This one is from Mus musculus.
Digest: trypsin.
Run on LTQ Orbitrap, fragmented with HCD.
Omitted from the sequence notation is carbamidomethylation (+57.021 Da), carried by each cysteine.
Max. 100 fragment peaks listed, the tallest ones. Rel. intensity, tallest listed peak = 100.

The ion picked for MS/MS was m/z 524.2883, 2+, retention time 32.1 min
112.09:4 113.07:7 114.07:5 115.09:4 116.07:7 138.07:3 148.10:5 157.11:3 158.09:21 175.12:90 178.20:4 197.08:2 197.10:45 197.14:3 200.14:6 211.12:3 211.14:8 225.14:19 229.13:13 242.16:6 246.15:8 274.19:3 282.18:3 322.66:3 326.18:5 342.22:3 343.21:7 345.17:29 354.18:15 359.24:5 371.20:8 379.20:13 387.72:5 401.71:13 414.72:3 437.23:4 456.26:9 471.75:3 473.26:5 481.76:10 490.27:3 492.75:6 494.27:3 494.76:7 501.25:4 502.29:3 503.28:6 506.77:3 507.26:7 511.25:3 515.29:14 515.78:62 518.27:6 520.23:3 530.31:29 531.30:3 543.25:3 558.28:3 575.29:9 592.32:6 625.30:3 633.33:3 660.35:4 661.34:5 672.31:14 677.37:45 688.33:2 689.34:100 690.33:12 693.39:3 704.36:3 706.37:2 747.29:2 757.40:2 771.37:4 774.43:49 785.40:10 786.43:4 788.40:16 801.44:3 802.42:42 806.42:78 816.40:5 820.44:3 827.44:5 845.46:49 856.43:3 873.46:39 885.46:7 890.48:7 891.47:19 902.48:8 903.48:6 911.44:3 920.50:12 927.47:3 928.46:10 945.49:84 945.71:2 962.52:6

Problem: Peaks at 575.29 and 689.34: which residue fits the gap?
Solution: The spacing comes out at 114.05. That corresponds to asparagine (N), residue mass 114.04.

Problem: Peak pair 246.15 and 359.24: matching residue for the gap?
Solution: A gap of 113.09 fits leucine or isoleucine (L/I), residue mass 113.08.

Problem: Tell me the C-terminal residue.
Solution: Arginine, written R.

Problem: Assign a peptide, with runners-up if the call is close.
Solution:
  [Dimethyl]-GREFGNLAR - 0.90

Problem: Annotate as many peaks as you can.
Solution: 112.09 immonium R-NH3, 157.11 y1-H2O, 158.09 y1-NH3, 175.12 y1, 225.14 b2-NH3, 229.13 y2-NH3, 242.16 b2, 246.15 y2, 342.22 y3-NH3, 343.21 a3, 345.17 b6++, 354.18 b3-NH3, 359.24 y3, 371.20 b3, 401.71 b7++, 437.23 b8++, 456.26 y4-NH3, 481.76 y8++, 501.25 b4-NH3, 515.29 parent-H2O++, 515.78 parent-NH3++, 518.27 b4, 530.31 y5, 575.29 b5, 660.35 y6-NH3, 661.34 a6, 672.31 b6-NH3, 677.37 y6, 689.34 b6, 774.43 a7, 785.40 b7-NH3, 788.40 y7-H2O, 802.42 b7, 806.42 y7, 845.46 a8, 856.43 b8-NH3, 873.46 b8, 945.49 y8-NH3, 962.52 y8

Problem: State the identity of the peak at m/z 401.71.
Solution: The peak at m/z 401.71 belongs to b7++, i.e. the first 7 residues (GREFGNL), charge 2+.

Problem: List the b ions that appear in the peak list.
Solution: b2, b3, b4, b5, b6, b7 and b8.

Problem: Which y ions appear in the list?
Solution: y1, y2, y3, y5, y6, y7 and y8.